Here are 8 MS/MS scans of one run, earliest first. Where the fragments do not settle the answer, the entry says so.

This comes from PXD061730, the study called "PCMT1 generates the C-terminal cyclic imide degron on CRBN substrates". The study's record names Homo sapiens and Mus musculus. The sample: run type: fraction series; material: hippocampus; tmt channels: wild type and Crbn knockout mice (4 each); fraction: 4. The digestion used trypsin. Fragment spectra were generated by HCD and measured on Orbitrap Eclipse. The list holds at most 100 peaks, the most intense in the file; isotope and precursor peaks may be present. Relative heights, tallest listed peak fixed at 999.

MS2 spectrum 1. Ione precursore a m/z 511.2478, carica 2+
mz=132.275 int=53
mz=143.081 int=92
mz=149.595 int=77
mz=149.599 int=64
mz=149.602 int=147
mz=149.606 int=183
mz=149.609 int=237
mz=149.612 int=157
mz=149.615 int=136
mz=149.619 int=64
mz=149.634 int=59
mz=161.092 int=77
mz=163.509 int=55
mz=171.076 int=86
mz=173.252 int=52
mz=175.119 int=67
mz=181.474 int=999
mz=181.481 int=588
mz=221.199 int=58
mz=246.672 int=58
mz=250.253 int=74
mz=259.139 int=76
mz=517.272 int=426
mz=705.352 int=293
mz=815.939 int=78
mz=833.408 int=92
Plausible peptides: unidentified
Measured neutral mass: 1020.481 Da

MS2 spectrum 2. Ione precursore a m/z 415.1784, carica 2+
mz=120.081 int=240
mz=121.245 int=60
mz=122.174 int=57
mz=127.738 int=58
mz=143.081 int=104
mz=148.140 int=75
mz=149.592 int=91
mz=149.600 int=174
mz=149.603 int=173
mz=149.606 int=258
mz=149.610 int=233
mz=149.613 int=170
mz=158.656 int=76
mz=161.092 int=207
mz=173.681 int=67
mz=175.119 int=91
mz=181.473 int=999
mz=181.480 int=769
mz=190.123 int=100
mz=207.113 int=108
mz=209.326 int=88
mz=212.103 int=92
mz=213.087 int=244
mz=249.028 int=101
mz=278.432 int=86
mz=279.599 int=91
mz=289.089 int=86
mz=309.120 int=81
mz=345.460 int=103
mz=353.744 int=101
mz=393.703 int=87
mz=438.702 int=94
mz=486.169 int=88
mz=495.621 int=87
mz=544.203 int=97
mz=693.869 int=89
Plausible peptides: unknown
Measured neutral mass: 828.342 Da

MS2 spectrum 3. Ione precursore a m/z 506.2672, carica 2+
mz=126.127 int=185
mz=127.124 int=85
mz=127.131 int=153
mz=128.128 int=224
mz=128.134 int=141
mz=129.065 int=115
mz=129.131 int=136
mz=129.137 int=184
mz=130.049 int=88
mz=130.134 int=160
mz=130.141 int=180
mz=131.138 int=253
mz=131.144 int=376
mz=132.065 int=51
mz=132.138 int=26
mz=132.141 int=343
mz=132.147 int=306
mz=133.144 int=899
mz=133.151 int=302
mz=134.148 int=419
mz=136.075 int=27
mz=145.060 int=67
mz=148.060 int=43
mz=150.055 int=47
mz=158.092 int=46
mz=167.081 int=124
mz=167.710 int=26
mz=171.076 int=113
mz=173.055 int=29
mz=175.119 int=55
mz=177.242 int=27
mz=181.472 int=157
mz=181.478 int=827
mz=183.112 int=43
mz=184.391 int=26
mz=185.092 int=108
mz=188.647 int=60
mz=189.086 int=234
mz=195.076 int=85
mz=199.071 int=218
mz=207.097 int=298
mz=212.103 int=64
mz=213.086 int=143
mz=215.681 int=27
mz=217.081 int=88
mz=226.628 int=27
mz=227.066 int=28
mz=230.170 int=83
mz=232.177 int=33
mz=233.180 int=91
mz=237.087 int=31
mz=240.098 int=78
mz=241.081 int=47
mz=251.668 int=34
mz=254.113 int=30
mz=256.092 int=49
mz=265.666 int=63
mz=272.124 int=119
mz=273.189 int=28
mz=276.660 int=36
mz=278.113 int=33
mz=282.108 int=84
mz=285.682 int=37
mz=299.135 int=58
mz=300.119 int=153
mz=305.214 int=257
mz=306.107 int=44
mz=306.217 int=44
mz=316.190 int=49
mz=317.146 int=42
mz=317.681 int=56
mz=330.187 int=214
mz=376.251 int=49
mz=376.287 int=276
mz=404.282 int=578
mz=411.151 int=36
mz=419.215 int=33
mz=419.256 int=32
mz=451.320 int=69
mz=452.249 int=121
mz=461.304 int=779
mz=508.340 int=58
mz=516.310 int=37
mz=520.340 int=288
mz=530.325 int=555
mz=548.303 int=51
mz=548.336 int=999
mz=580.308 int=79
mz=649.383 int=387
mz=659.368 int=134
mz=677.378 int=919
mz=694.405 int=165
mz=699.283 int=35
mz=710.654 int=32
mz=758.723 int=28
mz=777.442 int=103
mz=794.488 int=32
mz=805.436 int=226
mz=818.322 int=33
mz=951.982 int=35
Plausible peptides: not identified
Measured neutral mass: 1010.520 Da

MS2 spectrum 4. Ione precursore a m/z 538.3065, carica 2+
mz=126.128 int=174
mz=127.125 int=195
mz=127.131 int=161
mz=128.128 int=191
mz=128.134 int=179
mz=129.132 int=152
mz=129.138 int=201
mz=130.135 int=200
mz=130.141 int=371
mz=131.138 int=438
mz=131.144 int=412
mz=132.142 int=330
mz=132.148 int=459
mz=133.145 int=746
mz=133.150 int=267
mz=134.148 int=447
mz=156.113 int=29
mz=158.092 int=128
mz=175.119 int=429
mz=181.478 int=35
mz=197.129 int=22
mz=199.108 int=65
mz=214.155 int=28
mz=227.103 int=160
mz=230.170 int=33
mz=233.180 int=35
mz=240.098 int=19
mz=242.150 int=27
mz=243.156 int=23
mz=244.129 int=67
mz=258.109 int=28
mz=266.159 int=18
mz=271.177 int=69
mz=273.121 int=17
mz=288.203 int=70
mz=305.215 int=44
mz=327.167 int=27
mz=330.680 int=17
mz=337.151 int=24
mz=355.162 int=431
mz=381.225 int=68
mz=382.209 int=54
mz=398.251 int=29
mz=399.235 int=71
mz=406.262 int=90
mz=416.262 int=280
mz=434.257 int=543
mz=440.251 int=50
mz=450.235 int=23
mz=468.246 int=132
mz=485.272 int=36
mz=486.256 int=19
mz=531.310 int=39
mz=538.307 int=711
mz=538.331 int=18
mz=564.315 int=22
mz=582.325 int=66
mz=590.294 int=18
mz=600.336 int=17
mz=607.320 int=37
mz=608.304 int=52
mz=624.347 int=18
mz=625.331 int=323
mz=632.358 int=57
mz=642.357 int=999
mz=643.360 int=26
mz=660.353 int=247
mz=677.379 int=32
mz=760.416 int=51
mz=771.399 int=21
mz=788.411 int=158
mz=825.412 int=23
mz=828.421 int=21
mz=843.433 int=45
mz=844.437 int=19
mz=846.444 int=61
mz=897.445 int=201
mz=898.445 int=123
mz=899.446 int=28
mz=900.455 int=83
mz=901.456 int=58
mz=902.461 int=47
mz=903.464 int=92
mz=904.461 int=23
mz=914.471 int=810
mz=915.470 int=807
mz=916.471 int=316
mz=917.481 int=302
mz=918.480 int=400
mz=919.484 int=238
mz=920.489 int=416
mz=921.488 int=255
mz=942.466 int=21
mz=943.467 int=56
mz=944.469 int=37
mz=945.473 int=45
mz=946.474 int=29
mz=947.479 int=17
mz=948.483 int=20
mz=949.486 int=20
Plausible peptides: unassigned
Measured neutral mass: 1074.598 Da

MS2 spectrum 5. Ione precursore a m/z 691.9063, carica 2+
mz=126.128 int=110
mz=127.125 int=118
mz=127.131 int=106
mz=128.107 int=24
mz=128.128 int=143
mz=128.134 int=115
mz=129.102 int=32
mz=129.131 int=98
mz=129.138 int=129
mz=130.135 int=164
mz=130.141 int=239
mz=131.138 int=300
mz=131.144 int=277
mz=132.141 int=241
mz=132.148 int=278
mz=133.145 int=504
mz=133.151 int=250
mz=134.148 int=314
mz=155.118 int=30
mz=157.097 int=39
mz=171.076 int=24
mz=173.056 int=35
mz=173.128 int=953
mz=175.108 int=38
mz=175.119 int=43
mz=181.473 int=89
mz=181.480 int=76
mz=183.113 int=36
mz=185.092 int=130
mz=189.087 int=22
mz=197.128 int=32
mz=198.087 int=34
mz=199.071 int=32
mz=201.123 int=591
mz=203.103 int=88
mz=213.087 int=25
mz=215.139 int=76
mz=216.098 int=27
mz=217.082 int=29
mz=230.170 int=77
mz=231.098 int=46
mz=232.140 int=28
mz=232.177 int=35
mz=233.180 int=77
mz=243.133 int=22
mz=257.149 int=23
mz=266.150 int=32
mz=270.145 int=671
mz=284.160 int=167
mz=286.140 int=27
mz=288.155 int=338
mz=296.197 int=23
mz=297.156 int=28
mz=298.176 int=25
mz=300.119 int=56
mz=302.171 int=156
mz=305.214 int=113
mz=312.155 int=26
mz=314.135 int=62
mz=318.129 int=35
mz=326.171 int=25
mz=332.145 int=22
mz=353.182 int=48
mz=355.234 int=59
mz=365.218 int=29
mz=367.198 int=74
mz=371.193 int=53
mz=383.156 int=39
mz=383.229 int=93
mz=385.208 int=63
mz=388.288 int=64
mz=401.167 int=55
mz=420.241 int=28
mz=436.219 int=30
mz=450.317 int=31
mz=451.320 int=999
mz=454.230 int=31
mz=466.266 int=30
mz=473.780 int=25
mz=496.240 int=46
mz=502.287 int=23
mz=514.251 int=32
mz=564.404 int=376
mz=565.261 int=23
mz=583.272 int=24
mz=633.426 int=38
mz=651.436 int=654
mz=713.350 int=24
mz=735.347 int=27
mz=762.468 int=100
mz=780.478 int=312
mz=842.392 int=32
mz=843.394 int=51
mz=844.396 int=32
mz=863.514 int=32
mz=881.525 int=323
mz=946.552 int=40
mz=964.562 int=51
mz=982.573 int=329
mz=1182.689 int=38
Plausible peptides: unknown
Measured neutral mass: 1381.798 Da

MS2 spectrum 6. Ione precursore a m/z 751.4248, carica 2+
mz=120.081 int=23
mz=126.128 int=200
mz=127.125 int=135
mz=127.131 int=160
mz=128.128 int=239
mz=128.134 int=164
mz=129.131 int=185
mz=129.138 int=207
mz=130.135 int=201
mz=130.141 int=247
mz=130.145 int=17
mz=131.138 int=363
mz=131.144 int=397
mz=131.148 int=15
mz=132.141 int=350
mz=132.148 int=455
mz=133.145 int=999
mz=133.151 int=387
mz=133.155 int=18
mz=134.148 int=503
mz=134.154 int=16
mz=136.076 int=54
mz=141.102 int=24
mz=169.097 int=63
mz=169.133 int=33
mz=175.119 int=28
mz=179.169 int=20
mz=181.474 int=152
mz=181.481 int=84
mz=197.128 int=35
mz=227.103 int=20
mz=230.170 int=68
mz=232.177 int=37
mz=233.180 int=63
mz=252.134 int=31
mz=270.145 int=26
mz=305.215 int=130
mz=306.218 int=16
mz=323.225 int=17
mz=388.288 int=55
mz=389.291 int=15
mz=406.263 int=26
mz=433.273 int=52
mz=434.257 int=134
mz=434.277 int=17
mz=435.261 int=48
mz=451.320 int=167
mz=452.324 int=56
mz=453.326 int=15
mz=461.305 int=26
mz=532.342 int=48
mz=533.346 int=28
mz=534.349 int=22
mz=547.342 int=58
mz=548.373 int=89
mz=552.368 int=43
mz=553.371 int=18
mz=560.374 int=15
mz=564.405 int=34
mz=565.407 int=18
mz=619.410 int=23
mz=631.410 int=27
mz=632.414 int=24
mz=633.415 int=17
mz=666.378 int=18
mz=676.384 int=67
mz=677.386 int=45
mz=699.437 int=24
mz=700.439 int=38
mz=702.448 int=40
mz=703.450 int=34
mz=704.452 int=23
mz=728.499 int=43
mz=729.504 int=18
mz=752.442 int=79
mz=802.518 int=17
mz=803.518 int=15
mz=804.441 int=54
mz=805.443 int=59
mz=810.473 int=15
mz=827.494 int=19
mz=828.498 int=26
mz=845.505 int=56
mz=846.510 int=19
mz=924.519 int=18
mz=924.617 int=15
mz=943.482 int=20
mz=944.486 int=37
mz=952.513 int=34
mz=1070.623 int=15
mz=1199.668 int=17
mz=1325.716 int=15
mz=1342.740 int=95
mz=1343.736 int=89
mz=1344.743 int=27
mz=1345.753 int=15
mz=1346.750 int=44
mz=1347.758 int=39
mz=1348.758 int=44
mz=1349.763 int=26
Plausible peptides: unidentified
Measured neutral mass: 1500.835 Da

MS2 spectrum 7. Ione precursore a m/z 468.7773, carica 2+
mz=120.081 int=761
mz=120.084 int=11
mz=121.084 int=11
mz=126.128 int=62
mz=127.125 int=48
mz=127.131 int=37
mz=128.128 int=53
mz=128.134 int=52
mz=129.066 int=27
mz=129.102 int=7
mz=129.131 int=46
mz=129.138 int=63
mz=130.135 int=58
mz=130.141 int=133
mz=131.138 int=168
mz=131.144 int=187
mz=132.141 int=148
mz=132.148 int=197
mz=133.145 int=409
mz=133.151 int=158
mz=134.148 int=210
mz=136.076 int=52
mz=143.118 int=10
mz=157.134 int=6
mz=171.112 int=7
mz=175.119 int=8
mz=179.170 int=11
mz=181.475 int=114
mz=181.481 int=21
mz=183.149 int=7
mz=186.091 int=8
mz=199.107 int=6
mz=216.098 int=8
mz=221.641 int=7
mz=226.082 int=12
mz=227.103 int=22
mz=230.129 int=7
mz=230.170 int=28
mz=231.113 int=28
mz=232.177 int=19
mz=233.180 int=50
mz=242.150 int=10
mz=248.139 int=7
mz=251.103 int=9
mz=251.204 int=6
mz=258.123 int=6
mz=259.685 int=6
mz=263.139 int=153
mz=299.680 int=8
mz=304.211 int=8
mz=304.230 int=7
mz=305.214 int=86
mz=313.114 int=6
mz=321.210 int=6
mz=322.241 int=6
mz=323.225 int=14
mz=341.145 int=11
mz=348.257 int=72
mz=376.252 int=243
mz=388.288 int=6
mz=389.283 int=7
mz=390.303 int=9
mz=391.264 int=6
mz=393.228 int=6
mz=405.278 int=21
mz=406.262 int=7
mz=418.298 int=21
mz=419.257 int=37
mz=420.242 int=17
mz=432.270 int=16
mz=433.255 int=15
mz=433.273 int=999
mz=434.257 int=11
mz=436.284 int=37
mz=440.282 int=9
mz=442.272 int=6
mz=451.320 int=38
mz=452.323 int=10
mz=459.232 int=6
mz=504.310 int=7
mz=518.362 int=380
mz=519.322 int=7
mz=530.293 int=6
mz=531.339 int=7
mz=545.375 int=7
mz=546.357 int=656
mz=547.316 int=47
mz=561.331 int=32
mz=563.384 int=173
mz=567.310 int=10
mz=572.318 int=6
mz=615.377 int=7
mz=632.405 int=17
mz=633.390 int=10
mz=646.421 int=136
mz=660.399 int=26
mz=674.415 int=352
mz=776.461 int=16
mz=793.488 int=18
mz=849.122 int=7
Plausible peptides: no confident match
Measured neutral mass: 935.540 Da

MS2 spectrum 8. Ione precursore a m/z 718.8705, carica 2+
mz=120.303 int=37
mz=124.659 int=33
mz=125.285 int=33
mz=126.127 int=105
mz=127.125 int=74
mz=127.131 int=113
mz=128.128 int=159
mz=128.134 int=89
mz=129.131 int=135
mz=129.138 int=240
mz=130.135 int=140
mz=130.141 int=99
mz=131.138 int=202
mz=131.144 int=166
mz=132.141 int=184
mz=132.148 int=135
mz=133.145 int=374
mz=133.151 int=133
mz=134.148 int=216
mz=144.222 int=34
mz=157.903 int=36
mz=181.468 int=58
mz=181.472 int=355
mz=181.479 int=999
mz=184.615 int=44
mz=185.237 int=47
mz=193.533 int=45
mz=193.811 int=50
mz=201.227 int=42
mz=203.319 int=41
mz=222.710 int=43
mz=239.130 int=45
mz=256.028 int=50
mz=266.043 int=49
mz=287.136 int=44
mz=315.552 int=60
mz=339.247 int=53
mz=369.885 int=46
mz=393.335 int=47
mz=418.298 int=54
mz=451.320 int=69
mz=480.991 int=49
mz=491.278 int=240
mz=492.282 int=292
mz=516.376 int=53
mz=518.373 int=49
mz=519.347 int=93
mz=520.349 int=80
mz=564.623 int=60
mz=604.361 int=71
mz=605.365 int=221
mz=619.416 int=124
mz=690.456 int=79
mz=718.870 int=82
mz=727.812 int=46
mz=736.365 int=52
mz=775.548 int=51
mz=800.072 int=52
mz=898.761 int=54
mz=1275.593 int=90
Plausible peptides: no peptide assigned
Measured neutral mass: 1435.726 Da